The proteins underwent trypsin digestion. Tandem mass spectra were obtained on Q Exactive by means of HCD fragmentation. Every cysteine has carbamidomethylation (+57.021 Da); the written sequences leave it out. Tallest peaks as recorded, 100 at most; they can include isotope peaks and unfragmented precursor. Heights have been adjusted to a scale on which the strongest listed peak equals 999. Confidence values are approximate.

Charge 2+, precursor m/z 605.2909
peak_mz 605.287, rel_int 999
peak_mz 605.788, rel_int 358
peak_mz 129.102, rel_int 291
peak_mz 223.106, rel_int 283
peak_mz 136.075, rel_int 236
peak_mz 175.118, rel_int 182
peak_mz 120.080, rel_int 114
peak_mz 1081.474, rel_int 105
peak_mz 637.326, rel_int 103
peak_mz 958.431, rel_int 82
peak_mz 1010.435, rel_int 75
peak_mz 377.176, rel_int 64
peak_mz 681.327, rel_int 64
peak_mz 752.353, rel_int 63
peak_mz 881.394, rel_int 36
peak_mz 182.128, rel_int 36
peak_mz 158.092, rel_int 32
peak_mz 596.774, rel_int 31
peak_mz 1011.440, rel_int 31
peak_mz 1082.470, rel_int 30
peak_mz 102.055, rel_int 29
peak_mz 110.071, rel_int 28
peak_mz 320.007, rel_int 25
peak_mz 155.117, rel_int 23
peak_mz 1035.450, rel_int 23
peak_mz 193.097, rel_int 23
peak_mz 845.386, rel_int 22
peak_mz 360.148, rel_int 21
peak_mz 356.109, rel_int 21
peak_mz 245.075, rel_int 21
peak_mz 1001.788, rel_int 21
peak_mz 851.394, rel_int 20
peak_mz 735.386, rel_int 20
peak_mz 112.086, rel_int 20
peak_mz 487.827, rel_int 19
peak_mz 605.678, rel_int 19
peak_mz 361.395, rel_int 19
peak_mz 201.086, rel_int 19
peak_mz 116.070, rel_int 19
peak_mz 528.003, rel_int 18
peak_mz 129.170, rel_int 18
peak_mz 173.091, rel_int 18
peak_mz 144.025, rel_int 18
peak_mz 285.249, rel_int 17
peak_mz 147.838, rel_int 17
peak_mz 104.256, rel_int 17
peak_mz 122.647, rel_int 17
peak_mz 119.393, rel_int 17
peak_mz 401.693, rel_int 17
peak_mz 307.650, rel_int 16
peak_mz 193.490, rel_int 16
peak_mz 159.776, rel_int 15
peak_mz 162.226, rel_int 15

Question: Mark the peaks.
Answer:
- 605.287: parent²⁺
- 605.788: parent²⁺ M+1
- 175.118: y1
- 120.080: imm. F
- 1081.474: y9
- 637.326: y5
- 1010.435: y8
- 377.176: y3
- 752.353: y6
- 881.394: y7
- 182.128: b2-H2O
- 158.092: y1-NH3
- 596.774: parent-NH3²⁺
- 1011.440: y8 M+1
- 1082.470: y9 M+1
- 102.055: imm. E
- 1035.450: b9
- 360.148: y3-NH3
- 112.086: imm. R-NH3

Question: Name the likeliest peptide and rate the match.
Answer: {"KAEEDFISDR": 0.99}

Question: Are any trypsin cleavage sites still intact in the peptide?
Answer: 1, located after K1.